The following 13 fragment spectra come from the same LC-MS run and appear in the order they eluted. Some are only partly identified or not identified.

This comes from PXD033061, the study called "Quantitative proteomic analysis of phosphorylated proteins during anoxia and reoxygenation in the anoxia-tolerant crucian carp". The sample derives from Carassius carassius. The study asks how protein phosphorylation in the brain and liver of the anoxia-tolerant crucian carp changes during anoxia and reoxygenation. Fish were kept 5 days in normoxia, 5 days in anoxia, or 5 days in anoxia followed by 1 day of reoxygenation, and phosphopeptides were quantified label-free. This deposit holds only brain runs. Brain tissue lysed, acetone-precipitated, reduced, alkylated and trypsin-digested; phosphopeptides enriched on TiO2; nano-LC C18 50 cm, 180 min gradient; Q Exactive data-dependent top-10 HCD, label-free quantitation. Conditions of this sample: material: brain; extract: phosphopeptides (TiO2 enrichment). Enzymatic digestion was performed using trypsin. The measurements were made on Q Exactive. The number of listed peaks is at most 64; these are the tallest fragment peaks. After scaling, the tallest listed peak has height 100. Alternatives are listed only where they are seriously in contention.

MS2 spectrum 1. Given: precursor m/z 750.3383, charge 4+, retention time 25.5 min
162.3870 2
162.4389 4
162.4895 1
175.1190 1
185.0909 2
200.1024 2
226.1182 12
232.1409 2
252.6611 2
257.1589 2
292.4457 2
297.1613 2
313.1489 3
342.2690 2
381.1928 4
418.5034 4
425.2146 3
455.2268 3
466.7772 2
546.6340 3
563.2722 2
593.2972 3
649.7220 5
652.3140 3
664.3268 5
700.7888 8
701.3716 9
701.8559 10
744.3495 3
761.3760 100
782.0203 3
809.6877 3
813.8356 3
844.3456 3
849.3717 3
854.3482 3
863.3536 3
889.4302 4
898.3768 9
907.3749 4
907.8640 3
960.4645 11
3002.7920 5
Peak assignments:
175.1190  y1 +R
232.1409  y2 +G
563.2722  y5 +TTE
664.3268  y6 +T
761.3760  y7 +P
381.1928  y7(2+)
889.4302  y8 +Q
960.4645  y9 +A
593.2972  y11(2+) +PQ
257.1589  b2 +KQ
813.8356  b14(2+)
863.3536  b15(2+) +V
744.3495  y7-NH3
455.2268  b4-H3PO4
854.3482  b15-H2O(2+)
898.3768  b16-NH3(2+)
185.0909  internal SP
200.1024  internal QA
226.1182  internal PQ
313.1489  internal SPQ
425.2146  internal PQAQ
Possible sequences:
  KQS(ph)EPNSMDKN(deam)GQTVSPQAQPTTTEGR at M+1 (confidence 0.70)
  KQS(ph)EPN(deam)SMDKNGQTVSPQAQPTTTEGR at M+1 (confidence 0.10)

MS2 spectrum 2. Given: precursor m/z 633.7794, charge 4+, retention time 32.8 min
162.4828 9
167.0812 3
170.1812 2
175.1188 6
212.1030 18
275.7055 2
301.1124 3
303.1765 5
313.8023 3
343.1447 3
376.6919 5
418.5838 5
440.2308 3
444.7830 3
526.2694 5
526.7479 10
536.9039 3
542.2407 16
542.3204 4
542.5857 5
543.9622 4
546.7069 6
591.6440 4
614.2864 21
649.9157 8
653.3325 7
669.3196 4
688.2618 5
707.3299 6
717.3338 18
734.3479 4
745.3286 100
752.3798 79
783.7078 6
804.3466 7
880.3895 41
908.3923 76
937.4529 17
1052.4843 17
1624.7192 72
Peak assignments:
175.1188  y1 +R
303.1765  y2 +Q
440.2308  y3 +H
752.3798  y6 +PTN
376.6919  y6(2+)
937.4529  y8 +GQ
1052.4843  y9 +N(deam)
526.7479  y9(2+)
1624.7192  y14
542.2407  y14(3+)
614.2864  b6
745.3286  b7 +M
908.3923  b8 +Y
804.3466  y14-NH3(2+)
717.3338  a7
212.1030  internal PN
301.1124  internal N(deam)GQ
343.1447  internal PNM
688.2618  internal PNMTEN(deam)
Possible sequences:
  DRPSSAMYPNMTEN(deam)GQPTNHQR (confidence 0.90)

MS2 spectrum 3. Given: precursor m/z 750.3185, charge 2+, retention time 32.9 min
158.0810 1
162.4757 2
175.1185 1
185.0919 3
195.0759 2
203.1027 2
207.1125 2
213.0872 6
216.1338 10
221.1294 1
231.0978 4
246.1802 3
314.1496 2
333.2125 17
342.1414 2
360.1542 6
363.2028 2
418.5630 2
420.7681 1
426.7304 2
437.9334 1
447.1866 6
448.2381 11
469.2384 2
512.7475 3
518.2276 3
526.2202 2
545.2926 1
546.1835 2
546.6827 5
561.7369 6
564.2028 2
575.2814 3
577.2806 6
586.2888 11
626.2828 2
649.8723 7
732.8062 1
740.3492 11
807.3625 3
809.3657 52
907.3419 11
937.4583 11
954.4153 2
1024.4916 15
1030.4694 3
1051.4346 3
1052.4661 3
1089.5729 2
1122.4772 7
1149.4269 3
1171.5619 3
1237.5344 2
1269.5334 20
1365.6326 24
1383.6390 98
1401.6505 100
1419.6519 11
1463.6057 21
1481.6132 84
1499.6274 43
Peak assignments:
246.1802  y2 +VK
333.2125  y3 +S
448.2381  y4 +D
577.2806  y5 +E
740.3492  y6 +Y
907.3419  y7 +S(ph)
518.2276  y8(2+) +K
1122.4772  y9 +S
561.7369  y9(2+)
1269.5334  y10 +F
231.0978  b2 +ET
809.3657  y7-H3PO4
937.4583  y8-H3PO4
469.2384  y8-H3PO4(2+)
1024.4916  y9-H3PO4
512.7475  y9-H3PO4(2+)
1171.5619  y10-H3PO4
586.2888  y10-H3PO4(2+)
213.0872  b2-H2O
360.1542  b3-H2O
447.1866  b4-H2O
575.2814  b5-H2O
954.4153  b8-H3PO4
203.1027  a2
1499.6274  p
363.2028  internal FSK
Possible sequences:
  ETFSKS(ph)YEDSVK (confidence 0.99)

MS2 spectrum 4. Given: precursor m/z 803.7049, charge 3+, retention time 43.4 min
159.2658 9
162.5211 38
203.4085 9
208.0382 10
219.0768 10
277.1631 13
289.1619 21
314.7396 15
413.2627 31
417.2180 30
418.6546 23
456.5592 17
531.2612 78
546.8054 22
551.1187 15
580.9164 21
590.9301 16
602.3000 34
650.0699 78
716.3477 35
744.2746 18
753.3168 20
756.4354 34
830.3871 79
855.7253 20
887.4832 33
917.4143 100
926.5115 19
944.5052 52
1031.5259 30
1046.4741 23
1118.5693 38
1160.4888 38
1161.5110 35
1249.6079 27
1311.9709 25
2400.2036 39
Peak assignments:
289.1619  y2 +NR
417.2180  y3 +Q
531.2612  y4 +N
602.3000  y5 +A
716.3477  y6 +N
830.3871  y7 +N
917.4143  y8 +S
1160.4888  y10 +DQ
756.4354  b7
887.4832  b8 +M
944.5052  b9 +G
1031.5259  b10 +S
1118.5693  b11 +S
1249.6079  b12 +M
753.3168  y14-NH3(2+)
Possible sequences:
  R(me)LQLGSSMGSSMDQSNNANQNR (confidence 0.80)

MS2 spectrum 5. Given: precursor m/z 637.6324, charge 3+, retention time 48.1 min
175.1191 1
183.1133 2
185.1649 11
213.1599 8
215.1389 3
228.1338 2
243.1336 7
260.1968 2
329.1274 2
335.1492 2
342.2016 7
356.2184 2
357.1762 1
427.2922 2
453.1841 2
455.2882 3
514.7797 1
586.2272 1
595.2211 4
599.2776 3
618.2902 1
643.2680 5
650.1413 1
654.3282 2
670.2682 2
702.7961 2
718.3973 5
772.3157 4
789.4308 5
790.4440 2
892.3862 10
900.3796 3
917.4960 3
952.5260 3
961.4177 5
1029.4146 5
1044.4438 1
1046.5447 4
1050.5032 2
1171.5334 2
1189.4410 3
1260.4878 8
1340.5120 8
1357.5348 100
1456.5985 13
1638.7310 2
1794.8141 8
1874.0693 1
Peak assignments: no assignments
Possible sequences: unknown

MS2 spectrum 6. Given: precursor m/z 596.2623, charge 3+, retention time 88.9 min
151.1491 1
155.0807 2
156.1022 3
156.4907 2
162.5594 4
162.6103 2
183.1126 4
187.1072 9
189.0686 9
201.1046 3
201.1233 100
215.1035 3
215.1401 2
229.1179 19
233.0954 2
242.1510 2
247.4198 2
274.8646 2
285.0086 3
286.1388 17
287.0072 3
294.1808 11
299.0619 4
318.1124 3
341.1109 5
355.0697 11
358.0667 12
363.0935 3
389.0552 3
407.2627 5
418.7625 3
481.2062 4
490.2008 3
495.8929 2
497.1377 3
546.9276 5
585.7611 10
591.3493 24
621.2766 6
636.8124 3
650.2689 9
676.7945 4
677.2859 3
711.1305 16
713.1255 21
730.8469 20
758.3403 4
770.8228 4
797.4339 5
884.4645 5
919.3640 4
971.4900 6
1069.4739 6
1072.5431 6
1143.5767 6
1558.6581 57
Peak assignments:
294.1808  y2 +FK
407.2627  y3 +L
591.3493  y5 +PS
758.3403  y6 +S(ph)
1069.4739  y9 +SSH
585.7611  y10(2+) +T
621.2766  y11(2+) +A
1558.6581  y14 +GME
229.1179  b2 +DL
286.1388  b3 +G
797.4339  y7-H3PO4
884.4645  y8-H3PO4
971.4900  y9-H3PO4
1072.5431  y10-H3PO4
1143.5767  y11-H3PO4
636.8124  y12-H3PO4(2+)
676.7945  y12-H2O(2+)
677.2859  y12-NH3(2+)
730.8469  y14-H3PO4(2+)
770.8228  y14-H2O(2+)
201.1233  a2
189.0686  internal GM
318.1124  internal GME
Possible sequences:
  DLGMEATSSHS(ph)PSLFK (confidence 0.95)

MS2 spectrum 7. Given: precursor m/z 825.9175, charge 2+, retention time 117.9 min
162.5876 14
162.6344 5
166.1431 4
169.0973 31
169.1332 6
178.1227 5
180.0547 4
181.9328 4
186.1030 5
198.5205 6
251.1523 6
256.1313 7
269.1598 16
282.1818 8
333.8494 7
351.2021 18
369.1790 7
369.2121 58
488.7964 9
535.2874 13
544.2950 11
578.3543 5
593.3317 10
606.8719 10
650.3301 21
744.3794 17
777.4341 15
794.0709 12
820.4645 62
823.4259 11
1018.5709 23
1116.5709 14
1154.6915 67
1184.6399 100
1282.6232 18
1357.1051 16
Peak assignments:
269.1598  y2 +HL
820.4645  y7
1018.5709  y9 +PT
1282.6232  y11 +PS(ph)
169.0973  b2 +PA
282.1818  b3 +L
369.2121  b4 +S
251.1523  y2-H2O
544.2950  y10-H3PO4(2+)
1184.6399  y11-H3PO4
351.2021  b4-H2O
535.2874  b6-H3PO4
Possible sequences:
  PALSPS(ph)PTPQINVHL (confidence 0.99)

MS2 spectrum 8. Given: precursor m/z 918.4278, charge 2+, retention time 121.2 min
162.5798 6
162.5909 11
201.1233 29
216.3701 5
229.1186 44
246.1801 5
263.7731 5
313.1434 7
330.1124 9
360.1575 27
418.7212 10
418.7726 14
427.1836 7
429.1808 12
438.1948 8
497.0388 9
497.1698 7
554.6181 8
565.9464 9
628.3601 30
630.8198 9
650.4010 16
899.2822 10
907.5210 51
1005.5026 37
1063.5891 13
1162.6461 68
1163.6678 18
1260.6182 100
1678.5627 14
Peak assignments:
246.1801  y2 +VK
628.3601  y6
1005.5026  y9 +PIS(ph)
1260.6182  y12 +PSA
630.8198  y12(2+)
229.1186  b2 +DI
360.1575  b3 +M
907.5210  y9-H3PO4
1162.6461  y12-H3PO4
429.1808  b4-H2O
201.1233  a2
Possible sequences:
  DIMSEPSAPIS(ph)PGLDVK (confidence 0.90)

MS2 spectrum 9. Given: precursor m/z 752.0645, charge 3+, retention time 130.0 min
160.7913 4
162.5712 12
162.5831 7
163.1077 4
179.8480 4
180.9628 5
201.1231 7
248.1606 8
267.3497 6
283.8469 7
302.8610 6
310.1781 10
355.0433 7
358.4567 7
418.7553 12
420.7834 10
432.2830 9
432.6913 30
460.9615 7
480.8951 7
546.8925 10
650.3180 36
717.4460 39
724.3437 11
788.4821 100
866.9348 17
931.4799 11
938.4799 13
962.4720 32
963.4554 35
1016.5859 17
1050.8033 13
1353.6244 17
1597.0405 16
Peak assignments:
248.1606  y2 +TK
432.2830  y4 +AL
717.4460  y7 +SVV
788.4821  y8 +A
1016.5859  y10 +DI
962.4720  b8
724.3437  b12-H2O(2+)
Possible sequences:
  VKVDNQYDFQDIASVVALTK at M+1 (confidence 0.85)

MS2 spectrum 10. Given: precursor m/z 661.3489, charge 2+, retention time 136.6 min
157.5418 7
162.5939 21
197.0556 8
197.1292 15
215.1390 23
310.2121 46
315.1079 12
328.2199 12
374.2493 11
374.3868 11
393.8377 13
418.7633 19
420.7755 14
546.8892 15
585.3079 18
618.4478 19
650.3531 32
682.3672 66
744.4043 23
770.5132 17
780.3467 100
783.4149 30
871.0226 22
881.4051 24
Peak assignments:
780.3467  y6
881.4051  y7 +T
215.1390  b2 +LT
328.2199  b3 +L
585.3079  y5-H3PO4
682.3672  y6-H3PO4
783.4149  y7-H3PO4
197.1292  b2-H2O
310.2121  b3-H2O
Possible sequences:
  LTLLTPPS(ph)PFR (confidence 0.99)

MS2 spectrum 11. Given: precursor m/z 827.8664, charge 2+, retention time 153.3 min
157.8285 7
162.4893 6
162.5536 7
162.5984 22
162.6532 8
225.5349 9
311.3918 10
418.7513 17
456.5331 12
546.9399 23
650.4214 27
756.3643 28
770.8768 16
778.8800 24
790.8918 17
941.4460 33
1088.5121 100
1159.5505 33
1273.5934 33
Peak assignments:
756.3643  y6
941.4460  y8 +NA
1088.5121  y9 +F
1159.5505  y10 +A
1273.5934  y11 +N
778.8800  p-H3PO4(2+)
Possible sequences:
  S(ph)LTNAFNAFGETFR (confidence 0.85)
  SLT(ph)NAFNAFGETFR (confidence 0.05)
The site of the modification is ambiguous.

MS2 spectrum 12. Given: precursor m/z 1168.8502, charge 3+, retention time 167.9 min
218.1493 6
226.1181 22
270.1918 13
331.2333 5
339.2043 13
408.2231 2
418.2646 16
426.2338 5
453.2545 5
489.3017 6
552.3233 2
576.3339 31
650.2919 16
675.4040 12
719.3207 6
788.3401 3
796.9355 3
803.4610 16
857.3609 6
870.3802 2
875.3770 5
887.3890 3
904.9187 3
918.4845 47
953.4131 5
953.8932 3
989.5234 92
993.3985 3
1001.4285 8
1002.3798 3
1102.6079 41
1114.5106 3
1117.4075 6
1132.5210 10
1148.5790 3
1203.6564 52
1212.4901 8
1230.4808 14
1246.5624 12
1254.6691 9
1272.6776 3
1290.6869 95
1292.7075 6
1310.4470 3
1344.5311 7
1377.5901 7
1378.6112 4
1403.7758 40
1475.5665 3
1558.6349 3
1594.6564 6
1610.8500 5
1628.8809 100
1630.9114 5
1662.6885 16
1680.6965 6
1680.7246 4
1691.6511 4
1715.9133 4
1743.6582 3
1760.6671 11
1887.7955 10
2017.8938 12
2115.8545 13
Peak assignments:
218.1493  y2 +AK
331.2333  y3 +L
418.2646  y4 +S
489.3017  y5 +A
576.3339  y6 +S
675.4040  y7 +V
803.4610  y8 +Q
918.4845  y9 +D
989.5234  y10 +A
1102.6079  y11 +L
1203.6564  y12 +T
1290.6869  y13 +S
1403.7758  y14 +L
1628.8809  y16 +PQ
1715.9133  y17 +S
270.1918  b2 +RL
1272.6776  y13-H2O
453.2545  b4-H3PO4
552.3233  b5-H3PO4
719.3207  b6-H3PO4
1117.4075  b10-H3PO4
1230.4808  b11-H3PO4
1310.4470  b11-H2O
1344.5311  b12-H3PO4
1475.5665  b13-H3PO4
1691.6511  b15-H3PO4
226.1181  internal PQ
339.2043  internal PQL
426.2338  internal SPQL
Possible sequences:
  RLS(ph)NVS(ph)S(ph)SGSINMTDSPQLSTLADQVSASLAK (confidence 0.25)
  RLS(ph)NVS(ph)SS(ph)GSINMTDSPQLSTLADQVSASLAK (confidence 0.20)
  RLS(ph)NVS(ph)SSGS(ph)INMTDSPQLSTLADQVSASLAK (confidence 0.20)
  RLS(ph)NVSS(ph)S(ph)GSINMTDSPQLSTLADQVSASLAK (confidence 0.05)
The site of the modification is ambiguous.

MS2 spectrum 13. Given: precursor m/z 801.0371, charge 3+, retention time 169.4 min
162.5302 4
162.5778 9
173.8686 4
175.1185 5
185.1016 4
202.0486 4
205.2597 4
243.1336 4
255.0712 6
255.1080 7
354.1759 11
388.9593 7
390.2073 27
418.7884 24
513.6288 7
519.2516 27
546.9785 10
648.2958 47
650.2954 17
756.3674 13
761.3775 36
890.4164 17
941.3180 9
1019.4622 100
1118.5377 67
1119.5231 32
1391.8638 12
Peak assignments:
175.1185  y1 +R
390.2073  y3 +SQ
519.2516  y4 +E
648.2958  y5 +E
761.3775  y6 +L
890.4164  y7 +E
1019.4622  y8 +E
1118.5377  y9 +V
255.1080  b3-H3PO4
354.1759  b4-H3PO4
756.3674  b8-H3PO4
243.1336  internal EL
Possible sequences:
  ANS(ph)VMSALTNTLVEELEESQR (confidence 0.70)
  ANS(ph)AMTVVTNTLVEELEESQR (confidence 0.10)
  ANSAMT(ph)VVTNTLVEELEESQR (confidence 0.05)